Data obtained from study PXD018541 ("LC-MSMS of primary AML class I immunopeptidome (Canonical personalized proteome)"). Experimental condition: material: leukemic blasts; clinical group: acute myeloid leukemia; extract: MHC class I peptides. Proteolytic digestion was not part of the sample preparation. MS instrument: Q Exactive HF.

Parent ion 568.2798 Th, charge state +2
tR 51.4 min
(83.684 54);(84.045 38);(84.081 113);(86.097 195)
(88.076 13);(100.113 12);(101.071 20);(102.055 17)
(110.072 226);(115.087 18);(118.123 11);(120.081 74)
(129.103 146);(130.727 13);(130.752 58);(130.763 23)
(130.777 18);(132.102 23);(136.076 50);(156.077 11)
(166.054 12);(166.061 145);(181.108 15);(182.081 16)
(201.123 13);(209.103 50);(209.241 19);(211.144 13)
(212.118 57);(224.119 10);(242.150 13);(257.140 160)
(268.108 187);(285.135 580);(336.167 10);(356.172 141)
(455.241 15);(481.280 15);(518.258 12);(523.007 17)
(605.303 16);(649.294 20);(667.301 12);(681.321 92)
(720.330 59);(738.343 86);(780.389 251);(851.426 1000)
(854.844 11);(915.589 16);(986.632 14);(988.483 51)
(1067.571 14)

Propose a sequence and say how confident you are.
1. FHAVYRDDL, 99%

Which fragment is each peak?
132.102 y1 | 518.258 y4 | 681.321 y5 | 780.389 y6 | 851.426 y7 | 988.483 y8 | 285.135 b2 | 356.172 b3 | 455.241 b4 | 257.140 a2 | 181.108 int(HA-CO) | 209.103 int(HA) | 86.097 immonium L/I | 110.072 immonium H | 120.081 immonium F | 136.076 immonium Y

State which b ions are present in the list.
b2, b3 and b4.

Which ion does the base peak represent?
The peak at m/z 851.426 comes from y7, that is, the last 7 residues (AVYRDDL), charge 1+.

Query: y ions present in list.
y1, y4, y5, y6, y7 and y8.

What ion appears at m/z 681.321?
m/z: 681.321 | Ion: y5 | Description: the last 5 residues (YRDDL), charge 1+